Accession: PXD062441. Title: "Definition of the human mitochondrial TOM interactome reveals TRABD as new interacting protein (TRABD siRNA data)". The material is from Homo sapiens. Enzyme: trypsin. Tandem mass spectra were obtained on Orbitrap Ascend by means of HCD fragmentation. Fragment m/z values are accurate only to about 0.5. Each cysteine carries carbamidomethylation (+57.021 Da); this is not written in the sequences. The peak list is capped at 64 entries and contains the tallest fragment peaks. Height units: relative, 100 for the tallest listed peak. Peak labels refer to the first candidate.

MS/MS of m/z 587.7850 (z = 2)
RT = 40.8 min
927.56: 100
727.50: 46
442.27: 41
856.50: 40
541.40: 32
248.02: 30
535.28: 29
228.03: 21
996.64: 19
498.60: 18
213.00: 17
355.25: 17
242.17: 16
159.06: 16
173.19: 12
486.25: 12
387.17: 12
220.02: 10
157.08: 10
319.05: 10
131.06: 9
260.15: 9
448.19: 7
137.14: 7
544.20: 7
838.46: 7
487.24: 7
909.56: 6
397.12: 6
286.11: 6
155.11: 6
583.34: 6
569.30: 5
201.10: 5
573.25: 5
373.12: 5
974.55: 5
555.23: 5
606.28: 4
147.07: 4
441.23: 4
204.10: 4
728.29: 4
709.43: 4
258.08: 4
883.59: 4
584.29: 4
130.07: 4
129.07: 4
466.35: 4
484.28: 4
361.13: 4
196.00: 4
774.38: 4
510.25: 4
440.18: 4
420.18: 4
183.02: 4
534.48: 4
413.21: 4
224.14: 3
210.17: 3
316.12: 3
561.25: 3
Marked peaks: [(927.56, "y8"), (727.50, "y6"), (442.27, "y4"), (856.50, "y7"), (541.40, "y5"), (248.02, "b2"), (535.28, "y9-18^2"), (355.25, "y3"), (242.17, "y2"), (159.06, "imm W"), (220.02, "a2"), (319.05, "b3"), (448.19, "b4"), (137.14, "y1-18"), (838.46, "y7-18"), (909.56, "y8-18"), (155.11, "y1"), (606.28, "a5"), (709.43, "y6-18"), (420.18, "a4"), (224.14, "y2-18")]
Proposed peptides: {"SCAEWVSLSK[+8.0142]": "secure, 99%"}
Formula: C44[13C]6H79N11[15N]2O17S; Explained intensity: 60%; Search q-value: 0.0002; Order not fixed by the main ion series: S1-C2